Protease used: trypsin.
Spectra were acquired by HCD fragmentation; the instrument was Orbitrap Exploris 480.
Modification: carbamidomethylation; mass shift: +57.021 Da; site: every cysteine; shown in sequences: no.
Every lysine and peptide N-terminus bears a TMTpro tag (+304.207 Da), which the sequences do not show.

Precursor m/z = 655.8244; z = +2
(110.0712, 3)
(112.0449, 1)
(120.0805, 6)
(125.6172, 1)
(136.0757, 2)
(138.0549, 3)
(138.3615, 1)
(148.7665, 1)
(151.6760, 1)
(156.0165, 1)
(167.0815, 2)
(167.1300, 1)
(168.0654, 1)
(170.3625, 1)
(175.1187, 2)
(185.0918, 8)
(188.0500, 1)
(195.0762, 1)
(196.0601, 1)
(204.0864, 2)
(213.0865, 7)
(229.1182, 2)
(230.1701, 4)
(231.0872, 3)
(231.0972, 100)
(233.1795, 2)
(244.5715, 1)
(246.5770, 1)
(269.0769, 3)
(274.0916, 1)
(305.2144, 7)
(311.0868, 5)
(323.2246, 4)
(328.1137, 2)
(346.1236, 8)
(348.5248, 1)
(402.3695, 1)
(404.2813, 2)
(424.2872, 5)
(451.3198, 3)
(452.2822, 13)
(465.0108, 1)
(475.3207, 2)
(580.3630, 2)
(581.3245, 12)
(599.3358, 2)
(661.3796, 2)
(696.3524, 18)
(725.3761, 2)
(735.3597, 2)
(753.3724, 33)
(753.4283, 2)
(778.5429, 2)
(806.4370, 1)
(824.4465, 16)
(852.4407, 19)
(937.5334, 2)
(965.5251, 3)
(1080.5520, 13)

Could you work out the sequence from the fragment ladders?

Precursor: m/z 655.8244; charge: 2+; neutral mass: 1309.634 Da.

For the b series, read from the N-terminus and start from a proton (1.007):
b1 452.2822: +451.2749 = F with the terminal +304.21
b2 581.3245: +129.0423 = E
b3 696.3524: +115.0279 = D
b4 753.3724: +57.0200 = G
b5 852.4407: +99.0683 = V
b6 965.5251: +113.0844 = L/I
b7 1080.5520: +115.0269 = D
Delta (MH+ - H2O - last b): 212.08 = perhaps D + P (order unknown)

Combined: FEDGVLD[212.08 Da]. These steps give only the mass of each gap. I and L are not distinguished.

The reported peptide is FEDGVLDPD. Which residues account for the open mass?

PD weighs 212.080, for the gap of 212.08.
Its calculated mass is 1309.636 Da, and the precursor gives 1309.634.

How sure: 99%
Fragment assignments:
| m/z | ion |
|---|---|
| 231.0972 | y2 |
| 753.3724 | b4 |
| 852.4407 | b5 |
| 696.3524 | b3 |
| 824.4465 | a5 |
| 452.2822 | b1 |
| 1080.5520 | b7 |
| 581.3245 | b2 |
| 346.1236 | y3 |
| 305.2144 | cleaved tag |
| 213.0865 | y2-H2O |
| 120.0805 | immonium F |
| 424.2872 | a1 |
| 965.5251 | b6 |
| 725.3761 | a4 |
| 937.5334 | a6 |
| 229.1182 | int. LD |
| 735.3597 | b4-H2O |
| 328.1137 | y3-H2O |